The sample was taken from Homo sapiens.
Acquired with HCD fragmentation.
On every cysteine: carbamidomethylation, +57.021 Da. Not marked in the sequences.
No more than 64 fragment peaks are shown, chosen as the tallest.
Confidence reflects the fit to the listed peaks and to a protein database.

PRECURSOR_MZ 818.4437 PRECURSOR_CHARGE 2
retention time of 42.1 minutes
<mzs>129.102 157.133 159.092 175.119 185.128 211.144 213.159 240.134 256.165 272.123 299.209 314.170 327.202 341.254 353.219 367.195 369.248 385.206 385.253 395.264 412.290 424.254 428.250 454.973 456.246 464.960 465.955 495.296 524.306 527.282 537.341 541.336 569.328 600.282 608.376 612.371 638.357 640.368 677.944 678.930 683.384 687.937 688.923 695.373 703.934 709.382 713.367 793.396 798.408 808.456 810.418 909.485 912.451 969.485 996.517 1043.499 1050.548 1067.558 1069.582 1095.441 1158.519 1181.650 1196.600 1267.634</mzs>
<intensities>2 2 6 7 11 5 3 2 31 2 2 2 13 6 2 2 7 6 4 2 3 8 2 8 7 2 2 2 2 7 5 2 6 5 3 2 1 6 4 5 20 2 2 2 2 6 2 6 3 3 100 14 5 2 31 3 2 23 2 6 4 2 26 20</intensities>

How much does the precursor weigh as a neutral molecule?
A neutral mass of 1634.873 Da follows from (m/z − 1.00728) × 2.

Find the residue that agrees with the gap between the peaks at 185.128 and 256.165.
Delta = 71.037; match: alanine (A) (residue mass 71.037).

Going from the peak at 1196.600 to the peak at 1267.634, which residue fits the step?
Here the gap is 71.034, a match for alanine (A) with its residue mass of 71.037.

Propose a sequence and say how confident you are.
LAALAEASVPLSNSHR
Estimated confidence: very strong, 99%

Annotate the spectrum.
175.119 = y1+; 600.282 = y5+; 713.367 = y6+; 810.418 = y7+; 909.485 = y8+; 996.517 = y9+; 1067.558 = y10+; 1196.600 = y11+; 1267.634 = y12+; 185.128 = b2+; 256.165 = b3+; 369.248 = b4+; 569.328 = b6+; 640.368 = b7+; 793.396 = y7-NH3+; 709.382 = b8-H2O+; 808.456 = b9-H2O+; 157.133 = a2+; 341.254 = a4+; 541.336 = a6+; 612.371 = a7+; 211.144 = int PL; 272.123 = int AEA; 314.170 = int LAE; 327.202 = int AALA; 385.206 = int ALAE

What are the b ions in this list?
b2, b3, b4, b6 and b7.

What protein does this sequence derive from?
GA-binding protein subunit beta-2 (GABPB2, Q8TAK5), residues 228 to 243.

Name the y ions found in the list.
y1, y5, y6, y7, y8, y9, y10, y11 and y12.